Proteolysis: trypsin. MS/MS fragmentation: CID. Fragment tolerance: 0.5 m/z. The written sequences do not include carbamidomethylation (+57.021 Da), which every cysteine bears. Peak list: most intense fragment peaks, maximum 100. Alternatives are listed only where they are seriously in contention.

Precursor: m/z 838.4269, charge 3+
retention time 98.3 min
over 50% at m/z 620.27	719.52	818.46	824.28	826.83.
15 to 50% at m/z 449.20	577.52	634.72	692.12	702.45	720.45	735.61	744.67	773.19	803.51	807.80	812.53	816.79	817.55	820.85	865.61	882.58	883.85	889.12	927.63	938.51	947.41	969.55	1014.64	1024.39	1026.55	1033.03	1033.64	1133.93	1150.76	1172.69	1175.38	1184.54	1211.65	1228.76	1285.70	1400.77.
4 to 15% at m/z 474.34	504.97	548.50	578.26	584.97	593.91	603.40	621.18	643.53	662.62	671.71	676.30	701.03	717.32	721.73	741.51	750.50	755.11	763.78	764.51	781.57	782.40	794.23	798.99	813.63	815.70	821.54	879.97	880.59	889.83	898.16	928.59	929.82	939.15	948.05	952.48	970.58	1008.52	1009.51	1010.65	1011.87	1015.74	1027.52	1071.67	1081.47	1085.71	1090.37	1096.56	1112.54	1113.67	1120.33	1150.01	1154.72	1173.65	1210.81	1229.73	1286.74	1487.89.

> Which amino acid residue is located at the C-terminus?
That is lysine (K).

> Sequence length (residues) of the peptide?
Number of residues: 22.

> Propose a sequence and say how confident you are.
1) LTFFRVYSGTLDSGSYVK[+43.0058]NSTK, probability 90%

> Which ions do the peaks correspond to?
y4 at 449.20, y5-17 at 603.40, y5 at 620.27, y5+i at 621.18, b11^2 at 643.53, y12^2 at 671.71, b12-18^2 at 692.12, b12^2 at 701.03, y6-17 at 702.45, y6 at 719.52, y6+i at 720.45, b13-18^2 at 735.61, b13^2 at 744.67, y14^2 at 750.50, b6 at 764.51, b14^2 at 773.19, y15^2 at 794.23, b15^2 at 816.79, y7 at 882.58, b16-18^2 at 889.12, b16^2 at 898.16, b7 at 927.63, b7+i at 928.59, y8 at 969.55, y8+i at 970.58, y9-18 at 1008.52, b8 at 1014.64, b8+i at 1015.74, y9 at 1026.55, y9+i at 1027.52, b18^2 at 1033.03, b9 at 1071.67, b19^2 at 1090.37, y10 at 1113.67, b20^2 at 1133.93, y20^2 at 1150.01, b10-18 at 1154.72, b10 at 1172.69, b10+i at 1173.65, y11 at 1228.76, y11+i at 1229.73, b11 at 1285.70, b11+i at 1286.74, b12 at 1400.77, b13 at 1487.89